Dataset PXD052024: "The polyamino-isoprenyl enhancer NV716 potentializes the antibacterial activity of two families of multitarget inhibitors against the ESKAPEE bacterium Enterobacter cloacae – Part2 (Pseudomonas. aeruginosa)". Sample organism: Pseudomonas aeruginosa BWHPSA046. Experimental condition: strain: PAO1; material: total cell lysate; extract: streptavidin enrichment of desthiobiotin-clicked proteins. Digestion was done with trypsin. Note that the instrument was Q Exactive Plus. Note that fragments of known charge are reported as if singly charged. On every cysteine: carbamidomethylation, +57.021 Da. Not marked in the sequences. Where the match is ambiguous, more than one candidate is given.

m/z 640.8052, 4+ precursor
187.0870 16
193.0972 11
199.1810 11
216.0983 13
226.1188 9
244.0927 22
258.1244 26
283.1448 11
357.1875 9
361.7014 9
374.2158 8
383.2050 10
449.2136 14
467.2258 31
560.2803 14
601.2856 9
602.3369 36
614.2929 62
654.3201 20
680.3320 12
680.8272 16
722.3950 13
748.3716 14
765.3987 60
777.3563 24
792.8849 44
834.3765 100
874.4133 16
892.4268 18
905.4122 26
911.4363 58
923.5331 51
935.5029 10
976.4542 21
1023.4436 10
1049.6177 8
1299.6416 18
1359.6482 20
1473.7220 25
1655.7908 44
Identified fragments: y3 +YER at 467.23; y4 +F at 614.29; y5 +Y at 777.36; y6 +G at 834.38; y7 +A at 905.41; y8 +A at 976.45; y10^2 +PQ at 601.29; b2 +AW at 258.12; b3 +V at 357.19; b8 at 911.44; b12 at 1359.65; b12^2 at 680.33; b14^2 +PQ at 792.88; b15 +A at 1655.79; b17^2 +AG at 892.43; y3-H2O at 449.21; internal-PQ at 226.12
Assignment: AWVEPGRDPHVDPQAAGYFYER, 0.90
Modified residues: none
Calculated mass: 2559.1931 Da
Matched intensity: 55%
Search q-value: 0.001
Neutral mass: 2559.192 Da
Residues whose order the peaks leave open: A1-W2, E4-D8, P9-D12, P13-Q14, Y20-R22